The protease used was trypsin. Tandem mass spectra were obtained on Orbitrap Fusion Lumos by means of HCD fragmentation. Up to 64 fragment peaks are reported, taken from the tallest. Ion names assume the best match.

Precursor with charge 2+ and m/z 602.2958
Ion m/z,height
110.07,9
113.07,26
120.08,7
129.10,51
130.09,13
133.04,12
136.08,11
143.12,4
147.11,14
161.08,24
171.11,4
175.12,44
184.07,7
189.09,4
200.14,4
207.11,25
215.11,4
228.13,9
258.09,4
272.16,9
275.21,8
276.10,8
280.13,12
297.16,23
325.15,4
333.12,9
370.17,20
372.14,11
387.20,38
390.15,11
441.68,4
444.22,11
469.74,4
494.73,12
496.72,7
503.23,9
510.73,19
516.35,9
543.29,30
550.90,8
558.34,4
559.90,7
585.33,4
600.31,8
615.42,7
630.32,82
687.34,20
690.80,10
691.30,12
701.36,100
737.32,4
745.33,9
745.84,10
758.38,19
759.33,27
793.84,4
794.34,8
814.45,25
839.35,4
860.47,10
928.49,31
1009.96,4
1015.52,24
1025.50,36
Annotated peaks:
| m/z | ion |
|---|---|
| 161.08 | a_1+ |
| 175.12 | y_1+ |
| 200.14 | internal NL-CO |
| 228.13 | internal NL |
| 258.09 | b_2-H2O+ |
| 272.16 | internal LAS |
| 276.10 | b_2+ |
| 370.17 | y_3-NH3+ |
| 372.14 | b_3-H2O+ |
| 387.20 | y_3+ |
| 390.15 | b_3+ |
| 503.23 | b_4+ |
| 543.29 | y_5+ |
| 630.32 | y_6+ |
| 701.36 | y_7+ |
| 814.45 | y_8+ |
| 928.49 | y_9+ |
| 1015.52 | y_10+ |
Plausible peptides:
  (+57.02)-MSNLASGVPDR	70%
  M(+57.02)SNLASGVPDR	20%
Observed mass: 1202.577 Da